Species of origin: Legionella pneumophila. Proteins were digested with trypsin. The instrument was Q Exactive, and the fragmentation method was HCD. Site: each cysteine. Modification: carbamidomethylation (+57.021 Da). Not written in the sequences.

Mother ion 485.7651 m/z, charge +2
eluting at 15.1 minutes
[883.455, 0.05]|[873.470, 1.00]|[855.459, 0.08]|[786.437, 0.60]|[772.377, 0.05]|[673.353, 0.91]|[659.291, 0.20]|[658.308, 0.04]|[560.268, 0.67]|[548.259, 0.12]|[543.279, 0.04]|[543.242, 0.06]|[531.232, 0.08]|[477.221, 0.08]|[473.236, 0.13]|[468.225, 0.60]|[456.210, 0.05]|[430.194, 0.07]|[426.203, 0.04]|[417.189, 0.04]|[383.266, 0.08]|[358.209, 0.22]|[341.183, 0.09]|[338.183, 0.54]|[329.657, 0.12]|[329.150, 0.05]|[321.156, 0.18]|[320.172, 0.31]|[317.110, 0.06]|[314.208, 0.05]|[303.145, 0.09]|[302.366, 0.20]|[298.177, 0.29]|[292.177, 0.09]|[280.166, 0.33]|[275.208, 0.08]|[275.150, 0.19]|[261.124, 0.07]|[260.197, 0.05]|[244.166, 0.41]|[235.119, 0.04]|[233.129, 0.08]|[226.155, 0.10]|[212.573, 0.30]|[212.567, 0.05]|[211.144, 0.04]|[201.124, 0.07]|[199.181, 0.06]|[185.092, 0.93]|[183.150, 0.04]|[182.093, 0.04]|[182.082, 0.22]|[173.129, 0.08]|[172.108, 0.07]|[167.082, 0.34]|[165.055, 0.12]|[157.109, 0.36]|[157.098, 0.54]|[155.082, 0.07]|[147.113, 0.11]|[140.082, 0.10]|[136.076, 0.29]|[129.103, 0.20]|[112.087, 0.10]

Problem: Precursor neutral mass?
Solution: The m/z less the proton mass (1.00728), all multiplied by 2, is 969.516 Da.

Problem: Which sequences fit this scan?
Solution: PSIISDNPK [99%]

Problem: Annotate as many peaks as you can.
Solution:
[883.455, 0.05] [?]|[873.470, 1.00] [y8]|[855.459, 0.08] [y8-H2O]|[786.437, 0.60] [y7]|[772.377, 0.05] [?]|[673.353, 0.91] [y6]|[659.291, 0.20] [?]|[658.308, 0.04] [?]|[560.268, 0.67] [y5]|[548.259, 0.12] [?]|[543.279, 0.04] [?]|[543.242, 0.06] [y5-NH3]|[531.232, 0.08] [?]|[477.221, 0.08] [?]|[473.236, 0.13] [y4]|[468.225, 0.60] [?]|[456.210, 0.05] [y4-NH3]|[430.194, 0.07] [ISDN internal]|[426.203, 0.04] [?]|[417.189, 0.04] [?]|[383.266, 0.08] [?]|[358.209, 0.22] [y3]|[341.183, 0.09] [y3-NH3]|[338.183, 0.54] [?]|[329.657, 0.12] [?]|[329.150, 0.05] [?]|[321.156, 0.18] [?]|[320.172, 0.31] [?]|[317.110, 0.06] [SDN internal]|[314.208, 0.05] [SII internal]|[303.145, 0.09] [?]|[302.366, 0.20] [?]|[298.177, 0.29] [b3]|[292.177, 0.09] [?]|[280.166, 0.33] [b3-H2O]|[275.208, 0.08] [?]|[275.150, 0.19] [?]|[261.124, 0.07] [?]|[260.197, 0.05] [?]|[244.166, 0.41] [y2]|[235.119, 0.04] [?]|[233.129, 0.08] [?]|[226.155, 0.10] [y2-H2O]|[212.573, 0.30] [?]|[212.567, 0.05] [?]|[211.144, 0.04] [?]|[201.124, 0.07] [SI internal]|[199.181, 0.06] [?]|[185.092, 0.93] [b2]|[183.150, 0.04] [?]|[182.093, 0.04] [?]|[182.082, 0.22] [?]|[173.129, 0.08] [SI-CO internal]|[172.108, 0.07] [?]|[167.082, 0.34] [b2-H2O]|[165.055, 0.12] [?]|[157.109, 0.36] [?]|[157.098, 0.54] [a2]|[155.082, 0.07] [?]|[147.113, 0.11] [y1]|[140.082, 0.10] [?]|[136.076, 0.29] [?]|[129.103, 0.20] [y1-H2O]|[112.087, 0.10] [?]

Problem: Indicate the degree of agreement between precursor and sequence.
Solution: From the calculated m/z, 485.7638, an error of +2.6 ppm follows.

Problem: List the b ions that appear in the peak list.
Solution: b2 and b3.

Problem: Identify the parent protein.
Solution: Uncharacterized protein (Q9RDY7), residues 2 to 10.

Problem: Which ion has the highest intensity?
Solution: m/z 873.470 corresponds to y8, i.e. the last 8 residues (SIISDNPK), charge 1+.